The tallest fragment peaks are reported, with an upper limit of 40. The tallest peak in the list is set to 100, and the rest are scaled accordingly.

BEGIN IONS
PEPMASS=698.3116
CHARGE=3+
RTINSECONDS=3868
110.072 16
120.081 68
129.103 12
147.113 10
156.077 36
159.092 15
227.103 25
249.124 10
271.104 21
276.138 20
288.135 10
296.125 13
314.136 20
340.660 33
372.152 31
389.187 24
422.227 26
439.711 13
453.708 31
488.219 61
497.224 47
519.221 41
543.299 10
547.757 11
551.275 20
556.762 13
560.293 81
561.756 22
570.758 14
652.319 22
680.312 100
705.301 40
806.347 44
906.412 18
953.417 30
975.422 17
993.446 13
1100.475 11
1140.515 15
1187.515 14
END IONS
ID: RQHEEPESFFTWFTDH
Probability correct: 99%
Modified residues: none; Precursor error: +2.6 ppm; Matched intensity: 85%; Observed mass: 2091.913 Da; Stretches of unproven order: R1-H3
Fragment ions:
110.072	immonium H
120.081	immonium F
156.077	y1
159.092	immonium W
227.103	int EP
249.124	int FT
271.104	y2
276.138	b4 2+
288.135	int TW
296.125	int PES-H2O
314.136	int PES
340.660	b5 2+
372.152	y3
389.187	b6 2+
422.227	b3
453.708	b7 2+
488.219	b8-H2O 2+
497.224	b8 2+
519.221	y4
551.275	b4
561.756	b9-H2O 2+
570.758	b9 2+
652.319	a5
680.312	b5
705.301	y5
806.347	y6
906.412	b7
953.417	y7
975.422	b8-H2O
993.446	b8
1140.515	b9
1187.515	y9

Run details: Origin (species): Homo sapiens. Fragmented by HCD.